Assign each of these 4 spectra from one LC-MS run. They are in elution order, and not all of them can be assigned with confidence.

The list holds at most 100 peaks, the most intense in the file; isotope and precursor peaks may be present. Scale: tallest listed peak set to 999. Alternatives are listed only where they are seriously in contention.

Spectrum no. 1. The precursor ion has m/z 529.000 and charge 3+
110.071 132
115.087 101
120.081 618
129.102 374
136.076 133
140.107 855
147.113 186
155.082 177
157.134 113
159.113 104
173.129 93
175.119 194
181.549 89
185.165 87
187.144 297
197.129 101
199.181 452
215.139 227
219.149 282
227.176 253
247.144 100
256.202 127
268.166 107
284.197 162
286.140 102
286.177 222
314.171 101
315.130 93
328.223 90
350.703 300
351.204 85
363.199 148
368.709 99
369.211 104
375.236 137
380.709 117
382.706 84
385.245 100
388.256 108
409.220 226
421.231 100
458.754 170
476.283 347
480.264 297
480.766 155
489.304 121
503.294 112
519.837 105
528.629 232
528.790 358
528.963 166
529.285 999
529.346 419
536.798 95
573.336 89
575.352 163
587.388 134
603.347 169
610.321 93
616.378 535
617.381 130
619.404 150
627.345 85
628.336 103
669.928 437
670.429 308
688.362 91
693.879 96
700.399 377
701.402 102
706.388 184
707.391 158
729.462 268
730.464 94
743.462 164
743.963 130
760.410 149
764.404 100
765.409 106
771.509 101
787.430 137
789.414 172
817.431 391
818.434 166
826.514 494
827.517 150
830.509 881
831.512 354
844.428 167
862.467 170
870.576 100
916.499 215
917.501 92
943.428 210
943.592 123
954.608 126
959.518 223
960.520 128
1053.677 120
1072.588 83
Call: VFTK[Propionyl]VKPLLQVTR
Confidence: probable, 85%
Fragment assignments: 120.081 -> imm(F), 175.119 -> y1, 219.149 -> a2, 247.144 -> b2, 375.236 -> y3, 385.245 -> internal TK[Propionyl]V, 503.294 -> y4, 616.378 -> y5, 617.381 -> y5 13C, 619.404 -> y10++, 669.928 -> y11++, 670.429 -> y11++ 13C, 729.462 -> y6, 730.464 -> y6 13C, 743.462 -> y12++, 743.963 -> y12++ 13C, 826.514 -> y7, 827.517 -> y7 13C, 954.608 -> y8, 1053.677 -> y9

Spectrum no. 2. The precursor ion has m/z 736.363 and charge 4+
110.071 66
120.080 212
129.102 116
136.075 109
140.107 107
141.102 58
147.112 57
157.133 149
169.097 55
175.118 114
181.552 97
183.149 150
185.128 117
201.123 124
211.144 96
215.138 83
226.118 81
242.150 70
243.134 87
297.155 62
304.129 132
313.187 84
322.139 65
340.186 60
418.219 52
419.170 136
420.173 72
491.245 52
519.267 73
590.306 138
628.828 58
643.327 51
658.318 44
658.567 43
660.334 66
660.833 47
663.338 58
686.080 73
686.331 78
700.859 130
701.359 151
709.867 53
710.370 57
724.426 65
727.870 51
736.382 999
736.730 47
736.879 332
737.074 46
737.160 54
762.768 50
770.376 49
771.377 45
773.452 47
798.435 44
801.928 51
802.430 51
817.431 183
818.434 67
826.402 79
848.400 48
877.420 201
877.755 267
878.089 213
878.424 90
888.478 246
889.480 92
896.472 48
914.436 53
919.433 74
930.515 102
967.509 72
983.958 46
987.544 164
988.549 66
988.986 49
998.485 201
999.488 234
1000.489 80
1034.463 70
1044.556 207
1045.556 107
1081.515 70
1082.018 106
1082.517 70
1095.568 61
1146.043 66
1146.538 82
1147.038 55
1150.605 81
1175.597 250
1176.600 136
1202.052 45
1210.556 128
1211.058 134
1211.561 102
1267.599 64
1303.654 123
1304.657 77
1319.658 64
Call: ALQPLEEGEDEEK[Propionyl]VSHQAGDHWLIR
Confidence: probable, 90%
Fragment assignments: 110.071 -> imm(H), 157.133 -> a2, 175.118 -> y1, 185.128 -> b2, 242.150 -> y5+++, 313.187 -> b3, 340.186 -> internal PLE, 658.318 -> y22++++, 658.567 -> y22++++ 13C, 660.334 -> y11++, 660.833 -> y11++ 13C, 700.859 -> y12-H2O++, 701.359 -> y12-NH3++, 709.867 -> y12++, 710.370 -> y12++ 13C, 724.426 -> y5, 801.928 -> y13++, 802.430 -> y13++ 13C, 877.420 -> y22+++, 877.755 -> y22+++ 13C, 878.089 -> y22+++ 13C2, 878.424 -> y22+++ 13C3, 896.472 -> y7, 967.509 -> y8, 1081.515 -> y18++, 1082.018 -> y18++ 13C, 1082.517 -> y18++ 13C2, 1095.568 -> y9, 1146.043 -> y19++, 1146.538 -> y19++ 13C, 1147.038 -> y19++ 13C2, 1210.556 -> y20++, 1211.058 -> y20++ 13C, 1211.561 -> y20++ 13C2, 1319.658 -> y11

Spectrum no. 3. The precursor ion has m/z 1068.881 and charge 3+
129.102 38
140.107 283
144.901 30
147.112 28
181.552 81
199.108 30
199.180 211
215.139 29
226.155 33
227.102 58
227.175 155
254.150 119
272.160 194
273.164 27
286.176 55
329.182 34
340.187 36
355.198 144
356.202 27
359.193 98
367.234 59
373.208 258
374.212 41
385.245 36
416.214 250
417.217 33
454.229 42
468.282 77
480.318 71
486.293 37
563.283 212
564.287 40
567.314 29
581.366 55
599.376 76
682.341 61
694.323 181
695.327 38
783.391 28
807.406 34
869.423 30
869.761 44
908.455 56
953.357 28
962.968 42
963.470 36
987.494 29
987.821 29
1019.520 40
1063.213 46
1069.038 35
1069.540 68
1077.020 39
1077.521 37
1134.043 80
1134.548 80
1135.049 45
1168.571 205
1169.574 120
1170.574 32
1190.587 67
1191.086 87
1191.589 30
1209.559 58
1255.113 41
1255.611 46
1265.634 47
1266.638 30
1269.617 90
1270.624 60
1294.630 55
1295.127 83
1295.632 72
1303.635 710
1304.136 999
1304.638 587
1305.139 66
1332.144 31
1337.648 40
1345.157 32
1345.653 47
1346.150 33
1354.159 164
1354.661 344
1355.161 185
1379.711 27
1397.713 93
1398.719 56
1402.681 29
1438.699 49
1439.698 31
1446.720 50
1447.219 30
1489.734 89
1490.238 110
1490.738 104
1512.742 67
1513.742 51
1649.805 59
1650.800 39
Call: LLSK[Propionyl]TPELNLDQFHDKTPYTIMFGPDK
Confidence: probable, 90%
Fragment assignments: 129.102 -> y1-H2O, 147.112 -> y1, 199.108 -> internal TP, 199.180 -> a2, 215.139 -> internal TI, 227.102 -> internal PE, 227.175 -> b2, 254.150 -> internal SK[Propionyl]-H2O, 272.160 -> internal SK[Propionyl], 273.164 -> internal SK[Propionyl] 13C, 286.176 -> internal K[Propionyl]T, 340.187 -> internal PEL, 355.198 -> internal SK[Propionyl]T-H2O, 356.202 -> internal SK[Propionyl]T-H2O 13C, 359.193 -> y3, 367.234 -> internal LSK[Propionyl]-H2O, 373.208 -> internal SK[Propionyl]T, 374.212 -> internal SK[Propionyl]T 13C, 385.245 -> internal LSK[Propionyl], 416.214 -> y4, 417.217 -> y4 13C, 454.229 -> internal PELN, 480.318 -> b4-H2O, 486.293 -> internal LSK[Propionyl]T, 563.283 -> y5, 564.287 -> y5 13C, 567.314 -> internal PELNL, 581.366 -> b5-H2O, 599.376 -> b5, 682.341 -> internal PELNLD, 694.323 -> y6, 695.327 -> y6 13C, 807.406 -> y7, 908.455 -> y8, 962.968 -> y16++, 963.470 -> y16++ 13C, 1063.213 -> p-NH3+++, 1077.020 -> y18++, 1077.521 -> y18++ 13C, 1134.043 -> y19++, 1134.548 -> y19++ 13C, 1135.049 -> y19++ 13C2, 1168.571 -> y10, 1169.574 -> y10 13C, 1170.574 -> y10 13C2, 1190.587 -> y20++, 1191.086 -> y20++ 13C, 1191.589 -> y20++ 13C2, 1255.113 -> y21++, 1255.611 -> y21++ 13C, 1269.617 -> y11, 1270.624 -> y11 13C, 1294.630 -> y22-H2O++, 1295.127 -> y22-H2O++ 13C, 1295.632 -> y22-H2O++ 13C2, 1303.635 -> y22++, 1304.136 -> y22++ 13C, 1304.638 -> y22++ 13C2, 1305.139 -> y22++ 13C3, 1345.157 -> y23-H2O++, 1345.653 -> y23-H2O++ 13C, 1346.150 -> y23-H2O++ 13C2, 1354.159 -> y23++, 1354.661 -> y23++ 13C, 1355.161 -> y23++ 13C2, 1379.711 -> y12-H2O, 1397.713 -> y12, 1398.719 -> y12 13C, 1489.734 -> y25++, 1490.238 -> y25++ 13C, 1490.738 -> y25++ 13C2, 1512.742 -> y13, 1513.742 -> y13 13C, 1649.805 -> y14, 1650.800 -> y14 13C

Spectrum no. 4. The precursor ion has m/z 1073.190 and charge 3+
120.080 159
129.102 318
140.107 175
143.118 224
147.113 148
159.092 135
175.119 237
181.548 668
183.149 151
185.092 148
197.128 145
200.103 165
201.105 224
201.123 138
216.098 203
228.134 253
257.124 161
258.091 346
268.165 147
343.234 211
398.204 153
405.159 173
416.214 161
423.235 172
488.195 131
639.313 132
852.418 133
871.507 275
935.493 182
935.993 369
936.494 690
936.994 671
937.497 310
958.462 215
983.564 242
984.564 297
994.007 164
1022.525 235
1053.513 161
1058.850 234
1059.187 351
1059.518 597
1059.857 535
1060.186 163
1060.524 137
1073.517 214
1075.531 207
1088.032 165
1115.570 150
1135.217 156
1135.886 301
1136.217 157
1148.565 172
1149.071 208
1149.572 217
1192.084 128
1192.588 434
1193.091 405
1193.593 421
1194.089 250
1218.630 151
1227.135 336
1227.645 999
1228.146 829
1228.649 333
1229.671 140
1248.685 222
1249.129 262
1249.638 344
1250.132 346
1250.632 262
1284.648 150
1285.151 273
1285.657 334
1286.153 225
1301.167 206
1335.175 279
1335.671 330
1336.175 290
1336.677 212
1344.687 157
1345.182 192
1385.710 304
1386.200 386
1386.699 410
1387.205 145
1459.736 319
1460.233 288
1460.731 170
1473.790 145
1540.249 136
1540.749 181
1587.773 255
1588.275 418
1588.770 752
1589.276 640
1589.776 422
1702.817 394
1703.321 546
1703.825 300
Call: NTDQASM[Oxidation]PDNTAAQK[Carbamidomethyl]VSHLLGINVTDFTR
Confidence: outside chance, 30%
Other candidates: NTDQASM[Oxidation]PD[Carbamidomethyl]NTAAQKVSHLLGINVTDFTR (outside chance, 5%)
Positional isomers that this scan does not fully resolve.
Fragment assignments, taking the likeliest candidate: 120.080 -> imm(F), 175.119 -> y1, 216.098 -> b2, 423.235 -> y3, 639.313 -> y5, 852.418 -> y7, 1022.525 -> y9, 1218.630 -> y22-H2O++, 1227.645 -> y22++, 1228.146 -> y22++ 13C, 1228.649 -> y22++ 13C2, 1248.685 -> y11, 1301.167 -> y23++, 1344.687 -> y24++, 1345.182 -> y24++ 13C

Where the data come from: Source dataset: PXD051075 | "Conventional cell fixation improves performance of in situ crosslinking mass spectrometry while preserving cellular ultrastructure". Species listed for the study: Escherichia coli and Homo sapiens. Sample conditions: strain: A549; material: cells; treatment: no fixation; dose: 1 mM labeling reagent; time: 30 min labeling; medium: Ham's F-12K with 10% FBS. Digestion protease: trypsin. Acquired on Orbitrap Eclipse with HCD.